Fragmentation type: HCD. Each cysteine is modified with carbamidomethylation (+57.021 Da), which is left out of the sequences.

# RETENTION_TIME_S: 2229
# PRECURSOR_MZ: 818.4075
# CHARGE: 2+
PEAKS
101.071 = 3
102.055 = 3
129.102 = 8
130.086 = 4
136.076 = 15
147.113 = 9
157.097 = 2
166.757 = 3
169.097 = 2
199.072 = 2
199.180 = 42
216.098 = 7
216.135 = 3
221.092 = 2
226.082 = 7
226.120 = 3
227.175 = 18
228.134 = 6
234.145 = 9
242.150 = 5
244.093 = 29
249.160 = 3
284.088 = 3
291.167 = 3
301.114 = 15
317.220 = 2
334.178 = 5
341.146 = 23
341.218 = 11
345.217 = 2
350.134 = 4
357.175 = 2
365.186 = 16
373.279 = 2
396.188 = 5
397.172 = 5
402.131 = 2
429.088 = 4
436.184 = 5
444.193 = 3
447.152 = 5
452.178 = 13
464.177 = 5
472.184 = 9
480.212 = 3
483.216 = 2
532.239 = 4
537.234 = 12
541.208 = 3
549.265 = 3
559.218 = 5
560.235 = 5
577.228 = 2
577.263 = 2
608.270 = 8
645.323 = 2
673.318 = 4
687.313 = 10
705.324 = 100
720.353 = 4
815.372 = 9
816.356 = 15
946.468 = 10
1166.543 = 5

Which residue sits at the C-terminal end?
That is lysine (K).

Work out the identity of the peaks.
| m/z | ion |
|---|---|
| 147.113 | y1 +K |
| 234.145 | y2 +S |
| 365.186 | y3 +M |
| 480.212 | y4 +D |
| 537.234 | y5 +G |
| 608.270 | y6 +A |
| 705.324 | y7 +P |
| 946.468 | y9 +LQ |
| 1166.543 | y11 +GY |
| 227.175 | b2 +LL |
| 341.218 | b3 +N |
| 129.102 | y1-H2O |
| 130.086 | y1-NH3 |
| 216.135 | y2-H2O |
| 687.313 | y7-H2O |
| 815.372 | y8-H2O |
| 816.356 | y8-NH3 |
| 673.318 | b6-NH3 |
| 199.180 | a2 |
| 169.097 | int PA |
| 216.098 | int NE-CO |
| 221.092 | int GY |
| 226.082 | int NE-H2O |
| 226.120 | int QP |
| 228.134 | int LN |
| 242.150 | int LQ |
| 244.093 | int NE |
| 301.114 | int NEG |
| 334.178 | int GYL |
| 341.146 | int PAGD |
| 350.134 | int EGY |
| 357.175 | int LNE |
| 464.177 | int NEGY |
| 472.184 | int PAGDM |
| 559.218 | int PAGDMS |
| 101.071 | Q immonium |
| 102.055 | E immonium |
| 136.076 | Y immonium |

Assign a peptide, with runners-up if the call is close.
LLNEGYLQPAGDMSK
Probability correct: 99%

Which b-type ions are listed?
b2 and b3.